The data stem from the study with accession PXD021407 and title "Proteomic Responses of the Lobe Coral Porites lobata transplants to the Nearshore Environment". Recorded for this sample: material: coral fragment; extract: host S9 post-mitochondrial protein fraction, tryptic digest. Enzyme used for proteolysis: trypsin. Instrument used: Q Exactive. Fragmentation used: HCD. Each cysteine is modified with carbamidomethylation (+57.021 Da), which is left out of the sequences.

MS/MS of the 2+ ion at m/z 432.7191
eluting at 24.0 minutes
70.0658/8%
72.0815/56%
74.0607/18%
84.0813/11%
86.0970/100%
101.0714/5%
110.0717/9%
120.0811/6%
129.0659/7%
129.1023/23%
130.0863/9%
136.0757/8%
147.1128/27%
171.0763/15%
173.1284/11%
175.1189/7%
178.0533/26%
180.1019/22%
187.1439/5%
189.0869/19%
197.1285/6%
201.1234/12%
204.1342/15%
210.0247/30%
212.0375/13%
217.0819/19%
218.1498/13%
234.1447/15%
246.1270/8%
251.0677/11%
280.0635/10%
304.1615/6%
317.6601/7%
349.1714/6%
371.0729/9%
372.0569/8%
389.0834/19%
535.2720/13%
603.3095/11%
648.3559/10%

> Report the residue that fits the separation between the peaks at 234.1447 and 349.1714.
Peak-to-peak difference 115.0267; matches aspartate (D), residue mass 115.0269.

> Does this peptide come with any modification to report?
No, none to report.

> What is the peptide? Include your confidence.
TDISVDSK
Probability: 99%
Other possibilities: -

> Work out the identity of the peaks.
| m/z | ion |
|---|---|
| 86.0970 | imm(L/I) |
| 72.0815 | imm(V) |
| 147.1128 | y1 |
| 129.1023 | y1-H2O |
| 217.0819 | b2 |
| 189.0869 | a2 |
| 74.0607 | a1 |
| 234.1447 | y2 |
| 535.2720 | y5 |
| 201.1234 | int IS |
| 84.0813 | imm(K-NH3) |
| 173.1284 | int IS-CO |
| 648.3559 | y6 |
| 130.0863 | y1-NH3 |
| 349.1714 | y3 |

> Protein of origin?
ADF-H domain-containing protein (PLOB_00006781, A0ABN8QHF5), residues 164 to 171.

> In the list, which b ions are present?
b2.

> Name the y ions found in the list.
y1, y2, y3, y5 and y6.